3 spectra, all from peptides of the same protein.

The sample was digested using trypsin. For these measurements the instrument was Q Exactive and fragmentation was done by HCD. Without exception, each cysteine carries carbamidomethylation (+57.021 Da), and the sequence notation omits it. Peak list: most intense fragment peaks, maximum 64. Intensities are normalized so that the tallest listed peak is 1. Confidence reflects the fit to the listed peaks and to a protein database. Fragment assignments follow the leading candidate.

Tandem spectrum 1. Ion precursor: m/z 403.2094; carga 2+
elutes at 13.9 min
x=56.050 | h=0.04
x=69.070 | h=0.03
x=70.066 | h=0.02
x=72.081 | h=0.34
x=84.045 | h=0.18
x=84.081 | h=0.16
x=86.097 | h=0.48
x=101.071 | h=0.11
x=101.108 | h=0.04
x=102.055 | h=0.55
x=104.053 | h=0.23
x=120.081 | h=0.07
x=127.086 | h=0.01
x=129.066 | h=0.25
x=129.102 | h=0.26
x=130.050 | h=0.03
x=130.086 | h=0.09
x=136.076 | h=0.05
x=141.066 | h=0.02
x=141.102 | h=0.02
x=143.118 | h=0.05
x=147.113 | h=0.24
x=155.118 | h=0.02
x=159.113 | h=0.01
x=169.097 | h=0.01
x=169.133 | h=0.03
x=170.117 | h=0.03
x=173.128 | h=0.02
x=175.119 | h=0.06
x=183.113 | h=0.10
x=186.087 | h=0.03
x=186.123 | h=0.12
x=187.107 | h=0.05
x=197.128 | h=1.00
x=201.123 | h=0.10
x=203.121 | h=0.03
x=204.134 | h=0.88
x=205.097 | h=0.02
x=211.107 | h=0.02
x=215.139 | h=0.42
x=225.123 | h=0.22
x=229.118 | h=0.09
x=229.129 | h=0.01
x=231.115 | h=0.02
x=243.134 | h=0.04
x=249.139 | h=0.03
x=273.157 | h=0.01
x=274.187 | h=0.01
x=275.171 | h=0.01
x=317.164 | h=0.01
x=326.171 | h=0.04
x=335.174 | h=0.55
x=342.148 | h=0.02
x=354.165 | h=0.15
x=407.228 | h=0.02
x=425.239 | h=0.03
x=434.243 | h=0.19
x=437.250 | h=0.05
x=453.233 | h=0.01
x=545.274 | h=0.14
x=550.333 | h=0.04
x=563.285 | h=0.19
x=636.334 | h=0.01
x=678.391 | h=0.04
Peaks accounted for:
147.113 y1 +K
204.134 y2 +G
335.174 y3 +M
434.243 y4 +V
563.285 y5 +E
243.134 b2 +EI
129.102 y1-H2O
130.086 y1-NH3
186.123 y2-H2O
187.107 y2-NH3
317.164 y3-H2O
545.274 y5-H2O
225.123 b2-H2O
354.165 b3-H2O
453.233 b4-H2O
102.055 a1
215.139 a2
201.123 EV-CO internal
203.121 VM-CO internal
211.107 EV-H2O internal
229.118 EV internal
231.115 VM internal
72.081 immonium V
84.045 immonium E-H2O
84.081 immonium K-NH3
86.097 immonium L/I
101.108 immonium K
104.053 immonium M
Suggested sequence: EIEVMGK, confident

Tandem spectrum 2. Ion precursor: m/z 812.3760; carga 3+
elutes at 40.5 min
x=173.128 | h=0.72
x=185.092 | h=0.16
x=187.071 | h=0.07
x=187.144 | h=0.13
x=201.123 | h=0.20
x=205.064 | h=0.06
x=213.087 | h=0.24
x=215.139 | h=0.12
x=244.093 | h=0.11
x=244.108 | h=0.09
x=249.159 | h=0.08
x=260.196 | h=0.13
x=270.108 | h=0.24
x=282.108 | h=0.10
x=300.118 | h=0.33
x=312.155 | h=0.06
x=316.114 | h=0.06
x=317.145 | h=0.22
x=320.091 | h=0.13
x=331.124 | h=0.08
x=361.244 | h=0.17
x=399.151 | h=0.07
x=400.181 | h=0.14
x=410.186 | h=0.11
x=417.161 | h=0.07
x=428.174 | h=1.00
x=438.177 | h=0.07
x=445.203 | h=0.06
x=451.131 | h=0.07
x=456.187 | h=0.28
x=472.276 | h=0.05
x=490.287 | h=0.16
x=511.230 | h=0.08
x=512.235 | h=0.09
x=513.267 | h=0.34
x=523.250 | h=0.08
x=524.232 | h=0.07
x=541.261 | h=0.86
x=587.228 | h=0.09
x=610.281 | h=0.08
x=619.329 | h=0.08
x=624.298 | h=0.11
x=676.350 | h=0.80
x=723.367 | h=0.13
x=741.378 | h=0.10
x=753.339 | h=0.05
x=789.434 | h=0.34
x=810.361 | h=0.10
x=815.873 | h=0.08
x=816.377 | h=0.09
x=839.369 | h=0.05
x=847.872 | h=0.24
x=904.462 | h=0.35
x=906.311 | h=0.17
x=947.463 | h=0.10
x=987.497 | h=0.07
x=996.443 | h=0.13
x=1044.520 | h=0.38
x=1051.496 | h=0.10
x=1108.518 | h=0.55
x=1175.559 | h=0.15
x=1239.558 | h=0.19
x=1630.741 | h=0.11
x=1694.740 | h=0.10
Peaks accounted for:
260.196 y2 +IK
361.244 y3 +T
490.287 y4 +E
619.329 y5 +E
676.350 y6 +G
789.434 y7 +I
904.462 y8 +D
1051.496 y9 +M(+15.99)
1108.518 y10 +G
1239.558 y11 +M
1694.740 y15
847.872 y15++
201.123 b2 +TV
741.378 b7
472.276 y4-H2O
987.497 y9-CH4SO
1044.520 y10-CH4SO
1175.559 y11-CH4SO
1630.741 y15-CH4SO
815.873 y15-CH4SO++
610.281 b6-H2O
723.367 b7-H2O
173.128 a2
270.108 PDG internal
282.108 PSD-H2O internal
300.118 PSD internal
316.114 GEE internal
320.091 GM(+15.99)D internal
331.124 SDQ internal
417.161 GEET internal
428.174 PSDQ internal
451.131 MGM(+15.99)D internal
456.187 PDGW internal
541.261 PSDQI internal
587.228 PDGWM internal
816.377 y15-CH4SO++ isotope
Suggested sequence: TVPSDQIPDGWMGM(+15.99)DIGEETIK, confident

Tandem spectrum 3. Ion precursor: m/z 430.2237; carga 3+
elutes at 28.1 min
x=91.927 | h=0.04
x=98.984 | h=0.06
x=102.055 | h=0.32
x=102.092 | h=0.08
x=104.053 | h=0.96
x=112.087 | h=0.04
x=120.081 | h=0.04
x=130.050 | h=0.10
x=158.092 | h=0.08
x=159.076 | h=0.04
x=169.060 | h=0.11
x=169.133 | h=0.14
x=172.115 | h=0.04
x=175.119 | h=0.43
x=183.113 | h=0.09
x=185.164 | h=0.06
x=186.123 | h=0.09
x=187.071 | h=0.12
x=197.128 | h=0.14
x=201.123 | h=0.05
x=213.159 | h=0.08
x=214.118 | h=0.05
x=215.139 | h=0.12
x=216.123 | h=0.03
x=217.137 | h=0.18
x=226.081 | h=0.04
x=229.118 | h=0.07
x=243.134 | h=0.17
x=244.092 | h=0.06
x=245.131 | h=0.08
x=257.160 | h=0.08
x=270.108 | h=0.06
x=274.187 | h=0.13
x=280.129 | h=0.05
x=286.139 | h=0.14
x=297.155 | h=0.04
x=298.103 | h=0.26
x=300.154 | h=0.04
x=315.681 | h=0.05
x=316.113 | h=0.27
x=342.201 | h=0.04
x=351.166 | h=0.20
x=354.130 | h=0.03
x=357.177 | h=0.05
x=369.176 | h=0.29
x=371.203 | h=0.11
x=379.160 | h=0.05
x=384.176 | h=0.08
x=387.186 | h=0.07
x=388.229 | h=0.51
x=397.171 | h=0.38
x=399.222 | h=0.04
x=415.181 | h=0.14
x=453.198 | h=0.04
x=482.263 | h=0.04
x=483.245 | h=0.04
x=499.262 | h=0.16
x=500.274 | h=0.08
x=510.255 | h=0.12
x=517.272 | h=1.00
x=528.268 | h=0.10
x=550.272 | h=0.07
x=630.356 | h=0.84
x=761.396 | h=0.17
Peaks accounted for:
175.119 y1 +R
274.187 y2 +V
388.229 y3 +N
517.272 y4 +E
630.356 y5 +L
315.681 y5++
761.396 y6 +M
187.071 b2 +EG
316.113 b3 +E
415.181 b4 +V
528.268 b5 +L
158.092 y1-NH3
257.160 y2-NH3
371.203 y3-NH3
499.262 y4-H2O
169.060 b2-H2O
298.103 b3-H2O
397.171 b4-H2O
510.255 b5-H2O
102.055 a1
159.076 a2
387.186 a4
500.274 a5
185.164 VL-CO internal
186.123 NV-CO internal
201.123 EV-CO internal
213.159 VL internal
214.118 NV internal
215.139 LE-CO internal
217.137 LM-CO internal
226.081 EN-H2O internal
229.118 EV internal
243.134 LE internal
244.092 EN internal
245.131 LM internal
286.139 GEV internal
342.201 EVL internal
357.177 LEN internal
399.222 GEVL internal
104.053 immonium M
112.087 immonium R-NH3
Suggested sequence: EGEVLMLENVR, confident

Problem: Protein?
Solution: Phosphoglycerate kinase (pgk, A3DBQ0, Acetivibrio thermocellus).

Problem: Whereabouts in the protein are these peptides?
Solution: EGEVLMLENVR (112-122), EIEVMGK (178-184), TVPSDQIPDGWMGMDIGEETIK (284-305).

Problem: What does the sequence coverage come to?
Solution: The peptides include 40 of the 397 residues of the protein (10%).